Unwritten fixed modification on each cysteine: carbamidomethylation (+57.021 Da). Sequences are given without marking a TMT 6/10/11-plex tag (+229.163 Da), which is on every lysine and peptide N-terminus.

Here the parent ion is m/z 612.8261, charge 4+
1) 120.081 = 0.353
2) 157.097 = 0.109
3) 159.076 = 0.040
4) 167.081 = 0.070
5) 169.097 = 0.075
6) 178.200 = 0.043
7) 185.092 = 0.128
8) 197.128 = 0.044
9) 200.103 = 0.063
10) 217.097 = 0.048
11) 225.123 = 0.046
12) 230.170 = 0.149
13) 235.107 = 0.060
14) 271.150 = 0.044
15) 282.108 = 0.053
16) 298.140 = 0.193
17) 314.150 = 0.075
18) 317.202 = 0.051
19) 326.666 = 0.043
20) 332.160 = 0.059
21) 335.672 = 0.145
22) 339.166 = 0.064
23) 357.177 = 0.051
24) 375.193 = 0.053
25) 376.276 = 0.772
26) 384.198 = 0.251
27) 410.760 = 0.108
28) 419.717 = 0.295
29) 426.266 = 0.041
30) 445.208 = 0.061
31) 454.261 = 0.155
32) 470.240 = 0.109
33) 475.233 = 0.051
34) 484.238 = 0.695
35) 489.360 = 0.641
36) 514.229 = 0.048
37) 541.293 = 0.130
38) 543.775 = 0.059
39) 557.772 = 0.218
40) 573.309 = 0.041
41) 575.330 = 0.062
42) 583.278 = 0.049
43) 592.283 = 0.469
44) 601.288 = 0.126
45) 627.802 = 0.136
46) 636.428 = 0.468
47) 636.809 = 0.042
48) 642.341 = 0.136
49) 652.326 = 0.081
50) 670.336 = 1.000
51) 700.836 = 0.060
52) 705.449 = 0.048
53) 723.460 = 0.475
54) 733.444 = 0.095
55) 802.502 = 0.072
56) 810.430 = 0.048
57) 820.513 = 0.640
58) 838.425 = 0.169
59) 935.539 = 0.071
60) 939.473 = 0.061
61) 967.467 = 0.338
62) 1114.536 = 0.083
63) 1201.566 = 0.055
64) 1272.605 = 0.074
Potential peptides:
  SHSEPAEFSAQLDPSFIK - 0.99
Modified residues: only the fixed ones; Elemental formula: C105[13C]8H172N24[15N]2O34; Mass error: +0.6 ppm; Protein's organism: Mus musculus; Residues the ladder does not order: none
Fragment ions:
376.28: y1
489.36: y2
636.43: y3
723.46: y4
820.51: y5
410.76: y5++
935.54: y6
317.20: b1
454.26: b2
541.29: b3
271.15: b3++
670.34: b4
335.67: b4++
384.20: b5++
838.43: b6
419.72: b6++
967.47: b7
484.24: b7++
1114.54: b8
557.77: b8++
1201.57: b9
601.29: b9++
1272.61: b10
636.81: b10++
700.84: b11++
705.45: y4-H2O
802.50: y5-H2O
652.33: b4-H2O
326.67: b4-H2O++
375.19: b5-H2O++
475.23: b7-H2O++
592.28: b9-H2O++
627.80: b10-H2O++
426.27: a2
642.34: a4
810.43: a6
939.47: a7
157.10: internal-PS-CO
159.08: internal-SA
167.08: internal-PS-H2O
169.10: internal-PA
185.09: internal-PS
200.10: internal-AQ
217.10: internal-FS-H2O
235.11: internal-FS
298.14: internal-EPA
314.15: internal-PSF-H2O
332.16: internal-PSF
357.18: internal-QLD
445.21: internal-PAEF
120.08: F immonium
230.17: cleaved tag

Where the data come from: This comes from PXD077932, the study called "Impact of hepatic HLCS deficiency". Origin (species): Mus musculus. Proteins were proteolysed with trypsin. The fragmentation method was HCD, and the measurements were made on Orbitrap Fusion Lumos.